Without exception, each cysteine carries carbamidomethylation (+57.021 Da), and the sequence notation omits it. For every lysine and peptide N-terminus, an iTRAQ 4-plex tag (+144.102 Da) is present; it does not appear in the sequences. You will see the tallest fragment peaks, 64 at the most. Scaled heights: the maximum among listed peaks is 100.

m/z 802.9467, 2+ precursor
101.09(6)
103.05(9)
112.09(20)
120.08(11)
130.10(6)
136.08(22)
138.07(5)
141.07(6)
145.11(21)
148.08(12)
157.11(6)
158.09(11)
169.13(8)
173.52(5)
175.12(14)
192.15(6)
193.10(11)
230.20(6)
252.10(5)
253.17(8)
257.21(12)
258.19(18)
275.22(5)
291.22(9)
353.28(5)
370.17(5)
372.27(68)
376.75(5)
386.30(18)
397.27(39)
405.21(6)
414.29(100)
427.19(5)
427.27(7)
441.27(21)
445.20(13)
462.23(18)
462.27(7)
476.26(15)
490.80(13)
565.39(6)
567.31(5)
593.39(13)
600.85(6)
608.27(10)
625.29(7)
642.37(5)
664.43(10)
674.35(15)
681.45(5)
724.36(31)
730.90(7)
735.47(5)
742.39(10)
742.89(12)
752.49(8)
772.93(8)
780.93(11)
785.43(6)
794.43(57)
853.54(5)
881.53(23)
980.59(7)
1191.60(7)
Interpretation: LRPVAAEVYGTER
Certainty: 0.99
Mods: only the fixed ones | Molecular formula: C68[13C]3H117N20[15N]O21 | Calculated monoisotopic mass: 1603.8804 Da | Precursor error: -1.0 ppm | Intensity explained: 66% | Bond coverage: 9 of 12 | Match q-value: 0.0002 | Protein: Lactotransferrin (LTF, P02788) | Position in protein: 93-105 | Observed mass: 1603.879 Da | Residues the ladder does not order: P3-A5, T11-E12
Interpreted peaks:
414.29  b2
794.43  precursor-NH3^2+
397.27  b2-NH3
724.36  y6
881.53  b7
136.08  Y immonium
441.27  b7^2+
145.11  tag ion
112.09  R-NH3 immonium
386.30  a2
462.23  y4
258.19  b1
674.35  y12^2+
175.12  y1
445.20  y4-NH3
490.80  b8^2+
593.39  b4-NH3
158.09  y1-NH3
608.27  y5-NH3
664.43  b5-NH3
752.49  b6
980.59  b8
1191.60  y11
625.29  y5
230.20  a1
600.85  b10^2+
157.11  y1-H2O
405.21  y3
681.45  b5
376.75  b6^2+
642.37  b11-H2O^2+
735.47  b6-NH3
853.54  a7
567.31  internal PVAAEV

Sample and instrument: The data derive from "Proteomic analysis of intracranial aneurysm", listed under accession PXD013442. Organism(s): Homo sapiens. Sample conditions: material: brain vessel tissue; groups in itraq mix: control and three intracranial aneurysm subgroups (pooled). Protease: trypsin. Spectra were recorded on LTQ Orbitrap using HCD fragmentation.